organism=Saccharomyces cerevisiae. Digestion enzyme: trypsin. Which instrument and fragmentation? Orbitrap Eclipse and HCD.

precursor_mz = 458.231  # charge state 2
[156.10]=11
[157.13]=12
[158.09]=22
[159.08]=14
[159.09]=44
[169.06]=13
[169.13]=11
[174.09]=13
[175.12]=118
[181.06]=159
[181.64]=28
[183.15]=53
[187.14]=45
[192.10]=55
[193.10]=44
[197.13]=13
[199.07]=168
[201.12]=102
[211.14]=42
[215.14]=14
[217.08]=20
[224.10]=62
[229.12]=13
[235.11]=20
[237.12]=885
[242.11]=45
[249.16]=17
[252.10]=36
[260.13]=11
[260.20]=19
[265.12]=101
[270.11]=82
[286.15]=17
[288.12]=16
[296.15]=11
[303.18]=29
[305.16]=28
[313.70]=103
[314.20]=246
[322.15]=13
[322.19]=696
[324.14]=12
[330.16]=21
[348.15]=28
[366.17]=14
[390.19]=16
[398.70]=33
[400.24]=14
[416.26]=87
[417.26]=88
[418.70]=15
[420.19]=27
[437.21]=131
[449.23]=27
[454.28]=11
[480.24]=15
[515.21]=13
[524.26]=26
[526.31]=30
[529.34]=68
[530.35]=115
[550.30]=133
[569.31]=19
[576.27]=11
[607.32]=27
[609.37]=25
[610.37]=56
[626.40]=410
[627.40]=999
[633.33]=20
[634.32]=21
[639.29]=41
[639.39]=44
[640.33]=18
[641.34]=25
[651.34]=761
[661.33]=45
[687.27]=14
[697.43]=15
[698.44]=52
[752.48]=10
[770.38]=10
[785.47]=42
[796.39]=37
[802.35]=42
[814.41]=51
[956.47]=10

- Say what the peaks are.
  y1 175.12; y2 322.19; y3 437.21; y4 550.30; y5 651.34; y6 814.41; b2 265.12; b3 366.17; y1-NH3 158.09; y2-NH3 305.16; y3-NH3 420.19; y5-H2O 633.33; y5-NH3 634.32; y6-H2O 796.39; y6-H2O²⁺ 398.70; b3-H2O 348.15; a2 237.12; precursor-H2O²⁺ 449.23; internal-TI-CO 187.14; internal-TI-H2O 197.13; internal-ID-CO 201.12; internal-TI 215.14; internal-ID 229.12; internal-TID 330.16

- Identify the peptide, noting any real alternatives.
  TYTIDFR (99%)

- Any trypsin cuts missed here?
  Missed sites: 0.

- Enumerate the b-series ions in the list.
  b2 and b3.

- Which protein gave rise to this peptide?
  Vacuolar protein sorting/targeting protein VPS10 (PEP1, P32319), residues 1235 to 1241 (not unique: other genes encoding it, 3).

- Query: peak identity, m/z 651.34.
  That's y5 at m/z 651.34, in other words the last 5 residues (TIDFR), charge 1+.